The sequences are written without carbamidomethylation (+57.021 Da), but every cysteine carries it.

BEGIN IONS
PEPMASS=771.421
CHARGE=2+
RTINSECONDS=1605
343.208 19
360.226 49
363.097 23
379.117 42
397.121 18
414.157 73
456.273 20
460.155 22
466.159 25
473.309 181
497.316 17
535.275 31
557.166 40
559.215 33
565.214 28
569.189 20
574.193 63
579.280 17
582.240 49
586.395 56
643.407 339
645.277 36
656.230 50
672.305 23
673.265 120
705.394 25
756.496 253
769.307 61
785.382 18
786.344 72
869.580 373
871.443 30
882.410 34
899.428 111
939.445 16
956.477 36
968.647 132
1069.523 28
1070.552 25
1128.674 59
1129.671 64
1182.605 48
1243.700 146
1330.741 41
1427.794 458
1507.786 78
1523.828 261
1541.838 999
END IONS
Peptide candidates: {"NPSDCLLLGVLNVK": 0.99}
Mods: only the fixed ones; Bond coverage: 7 of 13; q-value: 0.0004; Residues whose order the peaks leave open: L6-V10, N12-K14
Peaks accounted for: 360.23 y3 | 473.31 y4 | 968.65 y9 | 1128.67 y10 | 1243.70 y11 | 1330.74 y12 | 1427.79 y13 | 414.16 b4 | 574.19 b5 | 1069.52 b10 | 1182.61 b11 | 456.27 y4-NH3 | 705.39 y13-H2O²⁺ | 557.17 b5-NH3 | 1541.84 p | 363.10 int SDC | 1129.67 y10 iso1

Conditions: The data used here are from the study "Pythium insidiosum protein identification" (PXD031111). The analysed material came from Pythium sp. PV So7. Recorded for this sample: strain: Pi-S; material: cell-free culture filtrate; medium: Sabouraud dextrose broth; time: 7 days; treatment: 37 °C (body temperature). Digested with trypsin. Spectrometer: Bruker Daltonics micrOTOF series.